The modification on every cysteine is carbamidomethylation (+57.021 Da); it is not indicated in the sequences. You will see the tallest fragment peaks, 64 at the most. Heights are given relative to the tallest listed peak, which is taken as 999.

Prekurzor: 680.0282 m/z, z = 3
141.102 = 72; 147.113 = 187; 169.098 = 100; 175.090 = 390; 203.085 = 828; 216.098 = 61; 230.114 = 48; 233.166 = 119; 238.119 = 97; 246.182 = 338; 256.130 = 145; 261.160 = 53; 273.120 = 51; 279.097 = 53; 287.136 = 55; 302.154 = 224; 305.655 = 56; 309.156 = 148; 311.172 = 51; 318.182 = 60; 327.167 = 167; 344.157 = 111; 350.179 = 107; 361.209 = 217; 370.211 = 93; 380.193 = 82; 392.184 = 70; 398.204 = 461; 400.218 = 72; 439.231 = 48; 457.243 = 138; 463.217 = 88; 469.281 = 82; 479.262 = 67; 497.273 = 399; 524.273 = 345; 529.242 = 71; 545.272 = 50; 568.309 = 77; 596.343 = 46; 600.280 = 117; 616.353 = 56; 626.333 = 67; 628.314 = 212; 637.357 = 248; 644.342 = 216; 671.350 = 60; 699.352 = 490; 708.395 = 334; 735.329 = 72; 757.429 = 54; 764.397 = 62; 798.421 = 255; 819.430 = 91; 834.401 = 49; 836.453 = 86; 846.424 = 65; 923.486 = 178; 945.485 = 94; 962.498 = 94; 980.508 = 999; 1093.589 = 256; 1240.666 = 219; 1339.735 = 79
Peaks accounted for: {"980.508": "y9", "203.085": "b2", "699.352": "b8", "398.204": "internal PASAA", "497.273": "internal PASAAV", "175.090": "a2", "524.273": "y4", "246.182": "y2", "708.395": "y6", "1093.589": "y10", "798.421": "b9", "637.357": "y5", "302.154": "b3", "1240.666": "y11", "361.209": "y3", "628.314": "b7", "147.113": "y1", "923.486": "y8", "327.167": "internal PASA", "256.130": "internal PAS", "233.166": "internal FL-CO", "344.157": "internal GSQA", "169.098": "internal PA", "238.119": "internal PAS-H2O", "945.485": "b10", "962.498": "y9-H2O", "819.430": "y7-NH3", "463.217": "internal ALYD", "836.453": "y7", "1339.735": "y12", "141.102": "internal PA-CO", "400.218": "internal SQAL", "392.184": "internal LYD", "216.098": "internal SQ", "318.182": "internal AVF", "287.136": "internal SQA", "261.160": "internal FL", "279.097": "internal YD", "273.120": "internal GSQ", "230.114": "internal ASA"}
Sequence: MAVPASAAVFLGSQALYDVK (0.99)
Chemical formula: C93H148N22O27S
Precursor error: +1.1 ppm
Explained intensity: 81%
Cleavages seen: 15 of 19
Protein: Prohibitin (FUG_LOCUS34979, A0A2H3FK45)
Protein's organism: Gibberella zeae

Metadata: The sample was sourced from Fusarium graminearum. Digestion of the proteins employed trypsin. The instrument in this experiment was Q Exactive.